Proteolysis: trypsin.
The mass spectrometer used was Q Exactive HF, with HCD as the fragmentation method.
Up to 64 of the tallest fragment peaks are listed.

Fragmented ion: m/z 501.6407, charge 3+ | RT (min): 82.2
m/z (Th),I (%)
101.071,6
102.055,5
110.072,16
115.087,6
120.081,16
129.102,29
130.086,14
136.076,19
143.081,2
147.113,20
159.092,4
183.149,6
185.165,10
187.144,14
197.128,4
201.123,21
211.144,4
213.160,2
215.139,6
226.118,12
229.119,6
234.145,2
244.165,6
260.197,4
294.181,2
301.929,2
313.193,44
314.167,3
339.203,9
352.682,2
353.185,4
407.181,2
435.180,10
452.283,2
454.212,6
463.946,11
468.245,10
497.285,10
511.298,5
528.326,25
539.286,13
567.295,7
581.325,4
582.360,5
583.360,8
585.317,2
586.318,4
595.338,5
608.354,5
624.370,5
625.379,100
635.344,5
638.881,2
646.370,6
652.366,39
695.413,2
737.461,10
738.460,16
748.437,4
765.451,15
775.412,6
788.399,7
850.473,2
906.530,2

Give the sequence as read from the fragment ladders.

The neutral mass of the precursor (m/z 501.6407, 3+) is 1501.900 Da.

From the C-terminus, the y series, with water plus one proton (19.018) as its origin:
y1 147.113: +128.095 = K
y? 528.326: +381.213 = a gap that this step does not resolve
y? 625.379: +97.053 = P
y? 738.460: +113.081 = L/I
The gap from the last y ion to the whole peptide (MH+) is 764.45, which corresponds to a gap that this step does not resolve

b series, read from the N-terminus, starting from a proton (1.007):
b2 211.144: +210.137 = tentatively L/I + P, order unknown
b3 339.203: +128.059 = Q
b4 452.283: +113.080 = L/I
b5 581.325: +129.042 = E
b6 652.366: +71.041 = A
b7 765.451: +113.085 = L/I

Reading, N- to C-terminus: <gap 210.137>QLEALLP<gap 381.213>K (unresolved stretches are given as masses). Each L may be isoleucine.

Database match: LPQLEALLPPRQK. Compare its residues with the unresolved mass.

210.137 Da is LP, whose residues add up to 210.137.
381.213 Da is PRQ, whose residues add up to 381.212.
The peptide's calculated mass is 1501.898 Da.

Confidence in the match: very high
Assignments: 147.113 y1 | 528.326 y4 | 625.379 y5 | 313.193 y5++ | 738.460 y6 | 695.413 y12++ | 463.946 y12+++ | 211.144 b2 | 339.203 b3 | 452.283 b4 | 581.325 b5 | 652.366 b6 | 765.451 b7 | 129.102 y1-H2O | 130.086 y1-NH3 | 511.298 y4-NH3 | 608.354 y5-NH3 | 635.344 b6-NH3 | 183.149 a2 | 624.370 a6 | 737.461 a7 | 226.118 PQ internal | 468.245 PQLE internal | 539.286 PQLEA internal | 101.071 immonium Q | 102.055 immonium E